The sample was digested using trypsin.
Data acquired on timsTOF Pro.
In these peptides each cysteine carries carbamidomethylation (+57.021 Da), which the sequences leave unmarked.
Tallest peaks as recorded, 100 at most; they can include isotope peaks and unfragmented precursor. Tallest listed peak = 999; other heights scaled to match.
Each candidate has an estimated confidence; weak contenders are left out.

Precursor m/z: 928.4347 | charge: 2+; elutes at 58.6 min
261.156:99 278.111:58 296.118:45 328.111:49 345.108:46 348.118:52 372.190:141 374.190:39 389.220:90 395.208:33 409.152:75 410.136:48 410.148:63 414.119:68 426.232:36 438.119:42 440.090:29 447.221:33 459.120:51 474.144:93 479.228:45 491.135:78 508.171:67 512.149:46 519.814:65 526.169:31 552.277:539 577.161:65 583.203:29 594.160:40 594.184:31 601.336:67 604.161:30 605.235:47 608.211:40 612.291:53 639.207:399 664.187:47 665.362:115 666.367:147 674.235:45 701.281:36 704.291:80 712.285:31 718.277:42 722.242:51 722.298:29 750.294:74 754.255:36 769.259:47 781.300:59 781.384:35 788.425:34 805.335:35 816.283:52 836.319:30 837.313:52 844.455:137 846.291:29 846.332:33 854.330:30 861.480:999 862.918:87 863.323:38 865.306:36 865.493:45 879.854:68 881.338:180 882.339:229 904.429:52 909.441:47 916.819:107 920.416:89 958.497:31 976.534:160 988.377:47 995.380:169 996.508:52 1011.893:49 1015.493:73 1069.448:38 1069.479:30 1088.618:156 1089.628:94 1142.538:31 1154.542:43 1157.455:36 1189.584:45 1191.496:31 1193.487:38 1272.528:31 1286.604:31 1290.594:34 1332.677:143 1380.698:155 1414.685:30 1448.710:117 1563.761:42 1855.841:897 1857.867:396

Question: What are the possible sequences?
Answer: {"MYNDDELNPVLYQNK": "high"}

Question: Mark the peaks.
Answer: 261.156 y2 | 372.190 y3-NH3 | 389.220 y3 | 409.152 b3 | 474.144 internal-NDDE | 508.171 internal-YNDD | 552.277 y4 | 601.336 internal-PVLYQ | 639.207 b5 | 665.362 y5 | 781.384 y13(2+) | 844.455 y7-NH3 | 861.480 y7 | 862.918 y14(2+) | 863.323 b7-H2O | 881.338 b7 | 958.497 y8-NH3 | 995.380 b8 | 1088.618 y9 | 1089.628 y9 iso1 | 1191.496 b10 | 1332.677 y11

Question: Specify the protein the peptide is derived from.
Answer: DUF4254 domain-containing protein (SAMN05444388_101901, A0A1M6PUS6), residues 186 to 200.

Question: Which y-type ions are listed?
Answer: y2, y3, y4, y5, y7, y9, y11, y13 and y14.

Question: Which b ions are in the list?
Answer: b3, b5, b7, b8 and b10.

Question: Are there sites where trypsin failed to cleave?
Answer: No missed sites.